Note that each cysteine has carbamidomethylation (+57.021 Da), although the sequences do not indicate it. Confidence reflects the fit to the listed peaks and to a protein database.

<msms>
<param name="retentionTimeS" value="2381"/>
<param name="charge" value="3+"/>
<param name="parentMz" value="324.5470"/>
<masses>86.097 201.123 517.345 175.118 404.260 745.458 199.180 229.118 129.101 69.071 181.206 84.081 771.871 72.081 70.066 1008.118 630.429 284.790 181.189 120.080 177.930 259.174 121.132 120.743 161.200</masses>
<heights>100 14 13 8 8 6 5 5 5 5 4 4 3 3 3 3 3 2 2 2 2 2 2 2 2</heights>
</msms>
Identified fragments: 84.081 [immonium K-NH3] | 86.097 [immonium L/I] | 175.118 [y1] | 199.180 [a2] | 201.123 [internal ID-CO] | 229.118 [internal ID] | 259.174 [y4++] | 517.345 [y4] | 630.429 [y5] | 745.458 [y6]
Best match: LIDLTKIR, probability 0.95
Monoisotopic mass: 970.6175 Da
Error: +1.7 ppm
Bonds covered: 4 of 7
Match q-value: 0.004
From protein: ATP-dependent RNA helicase DDX25 (Ddx25, Q9QY15)
Residues: 236-243
Measured neutral mass: 970.619 Da
Order not shown by the fragments: T5-I7

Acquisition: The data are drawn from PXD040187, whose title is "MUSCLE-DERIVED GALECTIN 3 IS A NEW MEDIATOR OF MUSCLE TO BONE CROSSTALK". Species: Mus musculus. The protease here was trypsin. Instrument | Q Exactive.